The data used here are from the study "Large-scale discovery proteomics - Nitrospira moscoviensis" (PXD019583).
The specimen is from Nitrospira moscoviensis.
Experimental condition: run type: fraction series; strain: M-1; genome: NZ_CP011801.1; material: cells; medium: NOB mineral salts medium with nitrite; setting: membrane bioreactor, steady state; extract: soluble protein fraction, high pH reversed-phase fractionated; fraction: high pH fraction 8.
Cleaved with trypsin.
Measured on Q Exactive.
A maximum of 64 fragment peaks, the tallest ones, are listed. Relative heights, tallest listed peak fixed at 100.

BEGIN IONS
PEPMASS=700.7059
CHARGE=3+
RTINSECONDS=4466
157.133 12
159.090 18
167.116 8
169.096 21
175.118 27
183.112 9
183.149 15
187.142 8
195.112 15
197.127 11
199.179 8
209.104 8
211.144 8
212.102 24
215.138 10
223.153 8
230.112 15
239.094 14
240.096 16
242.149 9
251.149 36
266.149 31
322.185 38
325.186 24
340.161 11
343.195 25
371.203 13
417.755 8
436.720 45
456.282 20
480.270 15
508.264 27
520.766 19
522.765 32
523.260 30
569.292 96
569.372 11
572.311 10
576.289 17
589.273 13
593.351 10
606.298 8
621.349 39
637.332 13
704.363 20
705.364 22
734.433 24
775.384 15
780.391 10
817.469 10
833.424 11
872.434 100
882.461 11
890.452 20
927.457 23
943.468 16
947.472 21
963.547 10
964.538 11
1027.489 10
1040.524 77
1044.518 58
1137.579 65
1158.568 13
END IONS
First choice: LHAWLLTQPPAPAQWQSR - near certain, 99%
Modifications: none
Monoisotopic mass: 2099.1065 Da
Precursor neutral mass: 2099.096 Da
Residues the ladder does not order: L1-H2, T7-Q8, A13-Q14, W15-S17
Peak annotations: 159.090: Imm-W; 167.116: internal PP-CO; 169.096: internal PA; 175.118: y1; 187.142: internal LT-CO; 195.112: internal PP; 197.127: internal LT-H2O; 209.104: internal HA; 212.102: internal TQ-H2O; 215.138: internal LT; 223.153: a2; 230.112: internal TQ; 251.149: b2; 266.149: internal PPA; 322.185: b3; 325.186: internal LTQ-H2O; 343.195: internal LTQ; 436.720: y7++; 456.282: internal LLTQ; 480.270: a4; 508.264: b4; 520.766: y9++; 569.292: y10++; 576.289: y4; 593.351: a5; 621.349: b5; 734.433: b6; 775.384: y6; 817.469: b7-H2O; 872.434: y7; 943.468: y8; 963.547: b8; 1040.524: y9; 1137.579: y10